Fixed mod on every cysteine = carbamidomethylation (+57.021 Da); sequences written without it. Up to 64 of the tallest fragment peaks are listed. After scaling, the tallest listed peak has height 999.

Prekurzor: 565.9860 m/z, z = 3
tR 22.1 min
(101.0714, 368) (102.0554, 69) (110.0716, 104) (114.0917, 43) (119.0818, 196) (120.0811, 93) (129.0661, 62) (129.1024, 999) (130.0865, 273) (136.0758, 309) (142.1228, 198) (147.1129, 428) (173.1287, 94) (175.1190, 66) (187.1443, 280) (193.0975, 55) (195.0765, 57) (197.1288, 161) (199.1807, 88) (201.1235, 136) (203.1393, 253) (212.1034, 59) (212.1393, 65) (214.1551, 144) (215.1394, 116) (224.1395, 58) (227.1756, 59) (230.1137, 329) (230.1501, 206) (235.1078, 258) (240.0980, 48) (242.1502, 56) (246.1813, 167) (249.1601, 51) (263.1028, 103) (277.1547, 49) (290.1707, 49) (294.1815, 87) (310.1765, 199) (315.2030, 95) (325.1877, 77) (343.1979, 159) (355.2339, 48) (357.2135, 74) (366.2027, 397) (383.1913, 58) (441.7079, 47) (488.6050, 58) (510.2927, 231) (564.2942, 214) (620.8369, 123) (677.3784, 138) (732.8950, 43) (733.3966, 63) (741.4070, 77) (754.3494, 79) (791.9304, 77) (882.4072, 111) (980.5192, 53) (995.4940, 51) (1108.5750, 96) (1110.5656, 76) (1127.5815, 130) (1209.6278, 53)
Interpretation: ITQLLPREQNEQVK [99%]
Molecular formula: C73H126N22O24; Theoretical neutral mass: 1694.9315 Da; Error: +2.7 ppm; Intensity explained: 47%; Bonds covered: 7 of 13; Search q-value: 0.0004; Protein match: Apolipoprotein B (APOB, A0A3Q2HRX3); Position in protein: 572-585
Assigned peaks: 147.11 y1; 246.18 y2; 1127.58 y9; 564.29 y9++; 620.84 y10++; 677.38 y11++; 741.41 y12++; 791.93 y13++; 215.14 b2; 343.20 b3; 129.10 y1-H2O; 130.09 y1-NH3; 357.21 y3-NH3; 732.90 y12-NH3++; 197.13 b2-H2O; 325.19 b3-H2O; 187.14 a2; 315.20 a3; 355.23 int. QLL; 754.35 int. PREQNE; 101.07 Q immonium; 102.06 E immonium; 733.40 y12-NH3++ isotope

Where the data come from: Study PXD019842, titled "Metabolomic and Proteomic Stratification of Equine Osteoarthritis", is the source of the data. The biological material was derived from Equus caballus. Synovial fluid from horses with varying osteoarthritis severity was analysed by label-free proteomics, both native and after ProteoMiner depletion. The study aims to find protein markers that stratify osteoarthritis severity. Conditions of this sample: material: synovial fluid; extract: ProteoMiner depleted. Peptides were produced with trypsin as the protease. Which instrument? Q Exactive.